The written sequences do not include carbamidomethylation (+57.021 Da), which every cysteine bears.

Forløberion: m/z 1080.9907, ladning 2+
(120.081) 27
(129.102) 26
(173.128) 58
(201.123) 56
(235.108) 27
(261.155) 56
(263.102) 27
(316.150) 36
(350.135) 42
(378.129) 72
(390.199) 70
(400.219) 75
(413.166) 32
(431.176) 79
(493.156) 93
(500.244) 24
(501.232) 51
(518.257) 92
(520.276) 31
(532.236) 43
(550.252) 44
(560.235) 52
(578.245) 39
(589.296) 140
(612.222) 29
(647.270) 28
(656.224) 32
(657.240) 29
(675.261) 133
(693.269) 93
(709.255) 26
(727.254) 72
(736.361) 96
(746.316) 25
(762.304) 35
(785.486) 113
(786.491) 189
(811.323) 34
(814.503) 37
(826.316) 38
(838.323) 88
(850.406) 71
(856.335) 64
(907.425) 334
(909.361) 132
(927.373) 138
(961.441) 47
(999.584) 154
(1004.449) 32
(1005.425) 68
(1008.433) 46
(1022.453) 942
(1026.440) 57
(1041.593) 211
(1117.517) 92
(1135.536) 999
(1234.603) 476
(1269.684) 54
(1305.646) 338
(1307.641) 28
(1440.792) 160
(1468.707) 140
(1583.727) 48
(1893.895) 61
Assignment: SLDDFDYAVIN(+0.98)GNFAQEGGK (confidence 99%)
Mods: deamidation on N11
Mass error: +1.0 ppm
Intensity explained: 78%
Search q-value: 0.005
Observed mass: 2159.967 Da
Residues the ladder does not order: S1-L2, G18-K20
Matched peaks: F immonium (120.081); y1-18 (129.102); a2 (173.128); b2 (201.123); internal YA (235.108); y3 (261.155); internal DF (263.102); b3 (316.150); internal DYA (350.135); internal DDF (378.129); y4 (390.199); b4-18 (413.166); b4 (431.176); internal DDFD (493.156); y5-18 (500.244); y5-17 (501.232); y5 (518.257); a5 (550.252); b5-18 (560.235); b5 (578.245); y6 (589.296); b6-18 (675.261); b6 (693.269); y7 (736.361); b7-18 (838.323); y8 (850.406); b7 (856.335); y9 (907.425); b8-18 (909.361); b8 (927.373); y10-18 (1004.449); y10-17 (1005.425); b9-18 (1008.433); y10 (1022.453); b9 (1026.440); y11-18 (1117.517); y11 (1135.536); y12 (1234.603); y13 (1305.646); y14 (1468.707); y15 (1583.727)

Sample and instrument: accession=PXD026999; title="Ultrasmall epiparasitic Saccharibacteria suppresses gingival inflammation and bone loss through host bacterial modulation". The sample was prepared from Schaalia odontolytica. Experimental condition: material: cell wall; medium: brain heart infusion (BHI) broth; time: 24 h growth; extract: mutanolysin-released cell wall proteins. Proteins were cut into peptides with trypsin. Spectra from Orbitrap Fusion.